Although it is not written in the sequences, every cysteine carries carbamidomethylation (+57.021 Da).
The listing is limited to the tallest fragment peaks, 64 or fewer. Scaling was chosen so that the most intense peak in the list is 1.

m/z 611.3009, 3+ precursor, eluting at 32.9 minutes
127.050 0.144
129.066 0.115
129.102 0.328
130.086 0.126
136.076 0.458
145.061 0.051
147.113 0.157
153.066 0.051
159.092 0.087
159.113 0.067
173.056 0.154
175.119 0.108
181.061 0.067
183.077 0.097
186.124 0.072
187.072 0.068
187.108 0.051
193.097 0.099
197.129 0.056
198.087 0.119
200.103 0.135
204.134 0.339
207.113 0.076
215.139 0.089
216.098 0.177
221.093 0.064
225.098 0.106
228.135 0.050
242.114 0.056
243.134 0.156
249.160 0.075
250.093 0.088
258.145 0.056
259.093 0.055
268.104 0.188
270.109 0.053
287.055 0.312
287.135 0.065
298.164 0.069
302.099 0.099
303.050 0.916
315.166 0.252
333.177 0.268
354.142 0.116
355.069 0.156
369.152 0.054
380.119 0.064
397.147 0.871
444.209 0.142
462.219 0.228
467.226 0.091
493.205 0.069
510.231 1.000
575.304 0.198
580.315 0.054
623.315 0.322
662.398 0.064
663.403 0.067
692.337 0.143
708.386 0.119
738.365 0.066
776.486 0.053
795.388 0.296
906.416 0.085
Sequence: (carb)-SHELISQAQGYLEEGK
P(correct): 0.90
Competing matches: none close
Precursor mass error: +3.3 ppm; Cleavages seen: 11 of 15; Order not shown by the fragments: S1-H2, S6-Q9
Annotation:
- 147.113: y1
- 204.134: y2
- 333.177: y3
- 462.219: y4
- 575.304: y5
- 738.365: y6
- 795.388: y7
- 268.104: b2
- 397.147: b3
- 510.231: b4
- 623.315: b5
- 129.102: y1-H2O
- 130.086: y1-NH3
- 186.124: y2-H2O
- 187.108: y2-NH3
- 315.166: y3-H2O
- 444.209: y4-H2O
- 906.416: y8-NH3
- 250.093: b2-H2O
- 692.337: b6-H2O
- 369.152: a3
- 187.072: internal EG
- 193.097: internal GY-CO
- 198.087: internal SQ-H2O
- 200.103: internal QA
- 215.139: internal EL-CO
- 216.098: internal SQ
- 221.093: internal GY
- 243.134: internal EL
- 259.093: internal EE
- 287.135: internal SQA
- 136.076: imm(Y)

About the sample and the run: enzyme=trypsin. Acquisition details: instrument Q Exactive, fragmentation HCD.